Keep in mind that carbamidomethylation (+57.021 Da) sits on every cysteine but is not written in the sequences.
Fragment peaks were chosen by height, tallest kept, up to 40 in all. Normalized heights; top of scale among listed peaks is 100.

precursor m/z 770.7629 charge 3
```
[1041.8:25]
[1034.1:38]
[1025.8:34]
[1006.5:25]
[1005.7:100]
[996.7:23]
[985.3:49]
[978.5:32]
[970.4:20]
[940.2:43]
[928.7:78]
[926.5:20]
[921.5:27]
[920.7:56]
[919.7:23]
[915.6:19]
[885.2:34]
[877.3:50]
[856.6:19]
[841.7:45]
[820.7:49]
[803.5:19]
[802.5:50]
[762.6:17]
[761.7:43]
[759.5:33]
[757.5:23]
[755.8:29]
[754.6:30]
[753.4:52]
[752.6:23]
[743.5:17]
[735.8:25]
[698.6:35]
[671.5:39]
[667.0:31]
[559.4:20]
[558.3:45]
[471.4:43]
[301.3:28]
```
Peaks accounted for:
mz,ion
301.3,y3
471.4,y5
558.3,y6
671.5,y7
802.5,y8
915.6,y9
885.2,y18(2+)
928.7,y19(2+)
985.3,y20(2+)
1041.8,y21(2+)
757.5,b8
856.6,b9
698.6,b14(2+)
820.7,b16(2+)
877.3,b17(2+)
920.7,b18(2+)
1005.7,b20(2+)
1034.1,b21(2+)
919.7,y19-H2O(2+)
940.2,b19-H2O(2+)
996.7,b20-H2O(2+)
559.4,y6 13C
803.5,y8 13C
Interpretation: EVILSAGSVNSPQILMLSGIGPK
Certainty: leaning
Not ruled out: EVIISSGAVNSPQLLMLSGIGPK (doubtful)
Different peptides fit this precursor.

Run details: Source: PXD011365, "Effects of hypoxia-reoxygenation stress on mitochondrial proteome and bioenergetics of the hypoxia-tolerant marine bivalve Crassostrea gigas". The sample derives from Magallana gigas. Sample conditions: material: gill mitochondria; extract: phosphoprotein-enriched mitochondrial proteins. The proteins were cleaved with trypsin. MS2 resolution: low (0.5 m/z tolerance).